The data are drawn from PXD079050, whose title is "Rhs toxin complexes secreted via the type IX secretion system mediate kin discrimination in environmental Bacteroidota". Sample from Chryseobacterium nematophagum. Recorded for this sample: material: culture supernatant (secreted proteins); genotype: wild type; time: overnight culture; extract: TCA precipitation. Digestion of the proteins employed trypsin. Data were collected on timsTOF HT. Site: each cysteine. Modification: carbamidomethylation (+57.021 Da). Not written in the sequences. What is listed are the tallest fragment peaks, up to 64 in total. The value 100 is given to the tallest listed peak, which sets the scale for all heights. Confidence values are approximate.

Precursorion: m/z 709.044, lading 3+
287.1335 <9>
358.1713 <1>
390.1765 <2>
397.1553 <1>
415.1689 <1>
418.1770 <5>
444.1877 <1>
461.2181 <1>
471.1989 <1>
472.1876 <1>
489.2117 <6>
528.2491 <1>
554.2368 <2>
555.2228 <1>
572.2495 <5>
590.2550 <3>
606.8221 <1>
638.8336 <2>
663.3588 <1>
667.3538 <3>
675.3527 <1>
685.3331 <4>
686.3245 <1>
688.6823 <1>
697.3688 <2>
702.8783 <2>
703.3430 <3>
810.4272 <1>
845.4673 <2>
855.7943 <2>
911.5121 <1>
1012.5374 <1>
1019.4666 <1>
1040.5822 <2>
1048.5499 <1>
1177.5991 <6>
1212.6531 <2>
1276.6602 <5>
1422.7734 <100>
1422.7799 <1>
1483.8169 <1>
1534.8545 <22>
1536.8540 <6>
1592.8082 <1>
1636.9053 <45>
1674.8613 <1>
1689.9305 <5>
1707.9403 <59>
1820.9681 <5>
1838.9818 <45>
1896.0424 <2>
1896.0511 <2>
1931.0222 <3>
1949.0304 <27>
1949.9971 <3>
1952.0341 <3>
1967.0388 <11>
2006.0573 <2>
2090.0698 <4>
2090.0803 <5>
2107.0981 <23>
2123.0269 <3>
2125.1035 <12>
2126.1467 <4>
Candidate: TGQMATIPIGDQGRNPIEVK (near certain, 99%)
Chemical formula: C90H153N27O30S
Monoisotopic mass: 2124.0997 Da
Explained intensity: 75%
Bond coverage: 10 of 19
Measured neutral mass: 2124.110 Da
Peaks accounted for:
287.1335 <9> "b3+"
358.1713 <1> "unassigned"
390.1765 <2> "unassigned"
397.1553 <1> "unassigned"
415.1689 <1> "unassigned"
418.1770 <5> "b4+"
444.1877 <1> "unassigned"
461.2181 <1> "a5+"
471.1989 <1> "b5-H2O+"
472.1876 <1> "b5-NH3+"
489.2117 <6> "b5+"
528.2491 <1> "unassigned"
554.2368 <2> "unassigned"
555.2228 <1> "unassigned"
572.2495 <5> "b6-H2O+"
590.2550 <3> "b6+"
606.8221 <1> "y11++"
638.8336 <2> "unassigned"
663.3588 <1> "y12++"
667.3538 <3> "unassigned"
675.3527 <1> "a7+"
685.3331 <4> "b7-H2O+"
686.3245 <1> "b7-NH3+"
688.6823 <1> "unassigned"
697.3688 <2> "unassigned"
702.8783 <2> "y13-H2O++"
703.3430 <3> "b7+"
810.4272 <1> "unassigned"
845.4673 <2> "y16-H2O++"
855.7943 <2> "unassigned"
911.5121 <1> "unassigned"
1012.5374 <1> "y19++"
1019.4666 <1> "unassigned"
1040.5822 <2> "y9+"
1048.5499 <1> "unassigned"
1177.5991 <6> "unassigned"
1212.6531 <2> "y11+"
1276.6602 <5> "unassigned"
1422.7734 <100> "y13+"
1422.7799 <1> "unassigned"
1483.8169 <1> "unassigned"
1534.8545 <22> "unassigned"
1536.8540 <6> "unassigned"
1592.8082 <1> "unassigned"
1636.9053 <45> "y15+"
1674.8613 <1> "unassigned"
1689.9305 <5> "y16-H2O+"
1707.9403 <59> "y16+"
1820.9681 <5> "y17-H2O+"
1838.9818 <45> "y17+"
1896.0424 <2> "unassigned"
1896.0511 <2> "unassigned"
1931.0222 <3> "unassigned"
1949.0304 <27> "y18-H2O+"
1949.9971 <3> "y18-NH3+"
1952.0341 <3> "unassigned"
1967.0388 <11> "y18+"
2006.0573 <2> "y19-H2O+"
2090.0698 <4> "unassigned"
2090.0803 <5> "unassigned"
2107.0981 <23> "unassigned"
2123.0269 <3> "unassigned"
2125.1035 <12> "prec+"
2126.1467 <4> "unassigned"